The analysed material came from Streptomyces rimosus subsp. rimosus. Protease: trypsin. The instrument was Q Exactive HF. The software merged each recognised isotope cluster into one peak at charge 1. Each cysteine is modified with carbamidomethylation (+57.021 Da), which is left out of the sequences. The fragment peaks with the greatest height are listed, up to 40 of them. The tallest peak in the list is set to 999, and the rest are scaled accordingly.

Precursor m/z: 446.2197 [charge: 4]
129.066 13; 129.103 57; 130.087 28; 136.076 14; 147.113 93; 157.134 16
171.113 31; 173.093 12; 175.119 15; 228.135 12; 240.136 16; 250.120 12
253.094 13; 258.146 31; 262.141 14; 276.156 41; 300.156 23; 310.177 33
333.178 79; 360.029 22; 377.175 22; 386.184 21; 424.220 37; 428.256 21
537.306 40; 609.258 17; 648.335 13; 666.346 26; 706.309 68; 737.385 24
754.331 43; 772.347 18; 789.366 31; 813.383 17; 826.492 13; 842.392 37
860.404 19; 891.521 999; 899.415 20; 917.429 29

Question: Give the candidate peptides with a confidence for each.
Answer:
1. QHHEVGTAGQAEINYK	near certain

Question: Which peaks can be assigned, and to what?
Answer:
mz,ion
129.103,y1-H2O
130.087,y1-NH3
136.076,imm. Y
147.113,y1
240.136,int VGT-H2O
258.146,int VGT
310.177,y2
386.184,b7-H2O++
424.220,y3
537.306,y4
648.335,y5-H2O
666.346,y5
737.385,y6
789.366,b7
842.392,b8-H2O
860.404,b8
899.415,b9-H2O
917.429,b9

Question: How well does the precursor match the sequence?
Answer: Error +0.2 ppm vs. calculated m/z 446.2196.

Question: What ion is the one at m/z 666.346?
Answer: What appears at m/z 666.346 is y5, namely the last 5 residues (EINYK), charge 1+.

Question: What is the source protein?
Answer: Glutamine synthetase (glnA3, A0ABY3Z7X3), residues 207 to 222.